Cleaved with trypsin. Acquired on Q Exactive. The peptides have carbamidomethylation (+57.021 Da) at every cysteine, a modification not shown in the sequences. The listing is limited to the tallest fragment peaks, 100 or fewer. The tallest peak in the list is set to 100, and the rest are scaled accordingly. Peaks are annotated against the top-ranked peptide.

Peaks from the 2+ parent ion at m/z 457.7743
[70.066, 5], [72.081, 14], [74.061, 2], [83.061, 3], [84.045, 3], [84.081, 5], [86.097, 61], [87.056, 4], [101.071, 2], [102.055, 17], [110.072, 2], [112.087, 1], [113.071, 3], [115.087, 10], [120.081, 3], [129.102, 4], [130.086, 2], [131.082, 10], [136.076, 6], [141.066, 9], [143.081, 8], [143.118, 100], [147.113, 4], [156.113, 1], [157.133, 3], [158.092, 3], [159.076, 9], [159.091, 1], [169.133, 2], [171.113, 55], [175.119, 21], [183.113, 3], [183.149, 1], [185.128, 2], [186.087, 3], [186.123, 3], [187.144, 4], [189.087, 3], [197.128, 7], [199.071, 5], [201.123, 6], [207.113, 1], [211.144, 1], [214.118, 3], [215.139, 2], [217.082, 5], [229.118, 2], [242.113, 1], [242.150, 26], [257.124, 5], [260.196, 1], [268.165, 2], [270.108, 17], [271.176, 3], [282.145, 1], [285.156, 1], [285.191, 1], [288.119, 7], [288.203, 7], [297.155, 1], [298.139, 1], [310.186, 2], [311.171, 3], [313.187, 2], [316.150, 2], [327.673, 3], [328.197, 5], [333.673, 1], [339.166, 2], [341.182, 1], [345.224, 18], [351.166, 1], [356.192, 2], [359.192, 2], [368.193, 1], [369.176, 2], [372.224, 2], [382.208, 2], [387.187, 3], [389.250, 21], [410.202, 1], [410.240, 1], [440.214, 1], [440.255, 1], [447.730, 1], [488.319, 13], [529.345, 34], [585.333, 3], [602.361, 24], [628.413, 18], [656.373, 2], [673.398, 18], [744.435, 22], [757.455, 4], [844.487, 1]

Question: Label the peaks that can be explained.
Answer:
a(2): 143.118
imm. L/I: 86.097
b(2): 171.113
b(3): 242.150
y(5): 602.361
y(7): 744.435
y(1): 175.119
y(3): 389.250
y(6): 673.398
imm. V: 72.081
y(4): 488.319
int(AA-28): 115.087
int(AA): 143.081
int(TI-18): 197.128
y(2): 288.203
int(VT): 201.123
int(AAN): 257.124
y(6)-18^2+: 328.197
imm. N: 87.056
int(TI-28): 187.144
int(NV-28): 186.123
y(1)-17: 158.092
int(LA-28): 157.133
y(5)-17: 585.333
int(VT-18): 183.113
y(2)-17: 271.176
int(AN): 186.087
int(NV): 214.118
y(6)-17: 656.373
y(3)-17: 372.224
int(TI): 215.139
int(LA): 185.128
b(4): 313.187
int(AANV): 356.192
imm. T: 74.061
int(ANV): 285.156
a(4): 285.191
b(5)-17: 410.202
imm. R-17: 112.087

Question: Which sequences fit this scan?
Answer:
  GLAANVTIR (firm)
Probable second peptide in the scan: ASEVAIGIR/2 at m/z 458.27, with b(2) 159.076, b(3) 288.119, y(3) 345.224, b(4) 387.187, y(5) 529.345, y(6) 628.413, y(7) 757.455, y(8) 844.487